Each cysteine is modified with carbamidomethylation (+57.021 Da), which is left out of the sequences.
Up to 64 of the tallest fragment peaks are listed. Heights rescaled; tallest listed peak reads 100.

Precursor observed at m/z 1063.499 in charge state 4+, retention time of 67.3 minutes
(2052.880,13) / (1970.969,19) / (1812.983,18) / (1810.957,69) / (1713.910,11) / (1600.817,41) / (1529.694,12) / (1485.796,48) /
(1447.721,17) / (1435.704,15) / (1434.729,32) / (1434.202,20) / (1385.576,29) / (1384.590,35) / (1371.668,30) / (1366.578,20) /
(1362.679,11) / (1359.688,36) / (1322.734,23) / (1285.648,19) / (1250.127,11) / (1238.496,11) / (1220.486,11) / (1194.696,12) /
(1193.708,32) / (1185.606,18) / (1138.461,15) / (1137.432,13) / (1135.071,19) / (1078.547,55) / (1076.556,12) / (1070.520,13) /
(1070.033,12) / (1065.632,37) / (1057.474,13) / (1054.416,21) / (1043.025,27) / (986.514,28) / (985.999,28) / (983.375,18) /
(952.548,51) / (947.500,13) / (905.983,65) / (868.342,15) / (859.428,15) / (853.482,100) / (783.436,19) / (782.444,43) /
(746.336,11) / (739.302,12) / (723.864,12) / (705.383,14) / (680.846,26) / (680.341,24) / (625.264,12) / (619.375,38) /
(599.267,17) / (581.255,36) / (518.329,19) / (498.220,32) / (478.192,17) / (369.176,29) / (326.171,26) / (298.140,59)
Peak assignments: 298.14 [int. PAE]; 326.17 [int. PID]; 369.18 [int. PAEA]; 478.19 [b4]; 498.22 [int. PAEAE]; 518.33 [y5]; 599.27 [int. PAEAET]; 619.38 [y6]; 625.26 [b5]; 739.30 [b6]; 746.34 [int. PIDYEQ]; 782.44 [y7]; 853.48 [y8]; 868.34 [b7]; 905.98 [y16++]; 952.55 [y9]; 983.38 [b8]; 986.00 [y17++]; 1043.03 [y18++]; 1054.42 [b9]; 1065.63 [y10]; 1070.03 [y19-NH3++]; 1078.55 [y19++]; 1135.07 [y20++]; 1137.43 [b10-H2O]; 1185.61 [y21++]; 1193.71 [y11]; 1238.50 [b11-H2O]; 1250.13 [y22++]; 1285.65 [y23++]; 1322.73 [y12]; 1366.58 [b12-H2O]; 1384.59 [b12]; 1434.20 [y26++]; 1485.80 [y13]; 1600.82 [y14]; 1713.91 [y15]; 1810.96 [y16]; 1970.97 [y17]
Shortlist:
#1 YAQDFNEDATTQPAEAETLANCPIDYEQLVAYTGSVKK (0.99)
Elemental formula: C185H280N46O67S
Monoisotopic mass: 4249.9638 Da
Matched intensity: 71%
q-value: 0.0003
Taxon: Arabidopsis thaliana
Measured neutral mass: 4249.967 Da

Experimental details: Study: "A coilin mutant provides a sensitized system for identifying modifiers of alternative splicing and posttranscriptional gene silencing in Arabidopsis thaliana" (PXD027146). The material is from Arabidopsis thaliana. Experimental condition: strain: Col-0; material: seedlings; time: 2 weeks old. Enzyme used for proteolysis: trypsin. Peptides were fragmented with HCD and the spectra were recorded on Q Exactive.